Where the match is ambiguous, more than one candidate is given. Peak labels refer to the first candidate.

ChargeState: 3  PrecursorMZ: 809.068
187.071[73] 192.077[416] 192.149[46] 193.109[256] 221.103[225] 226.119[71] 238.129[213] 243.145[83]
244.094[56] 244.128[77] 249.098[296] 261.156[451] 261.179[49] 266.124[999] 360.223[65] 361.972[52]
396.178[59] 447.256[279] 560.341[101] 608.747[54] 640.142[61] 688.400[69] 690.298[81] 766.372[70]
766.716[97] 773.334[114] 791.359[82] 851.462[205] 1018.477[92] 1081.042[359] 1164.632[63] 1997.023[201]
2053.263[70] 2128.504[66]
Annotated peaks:
261.156 → y2 +NK
360.223 → y3 +V
447.256 → y4 +S
560.341 → y5 +I
688.400 → y6 +Q
851.462 → y7 +Y
1164.632 → y10 +ANK
1997.023 → y18
266.124 → b2 +(+57.02)-AH
690.298 → b6
791.359 → b7 +T
396.178 → b7^2
1018.477 → b9 +VQ
243.145 → y2-H2O
244.128 → y2-NH3
773.334 → b7-H2O
238.129 → a2
244.094 → internal NE
Call: (+57.02)-AHYGGFTVQNEANKYQISVNK - weak or AH(+57.02)YGGFTVQNEANKYQISVNK - very weak
Localization is not certain.

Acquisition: organism=Homo sapiens. Sample details: material: cerebrospinal fluid. The digest was prepared with trypsin. For these measurements the instrument was Q Exactive. Fragment peaks have been charge-reduced to 1+ wherever their charge could be determined.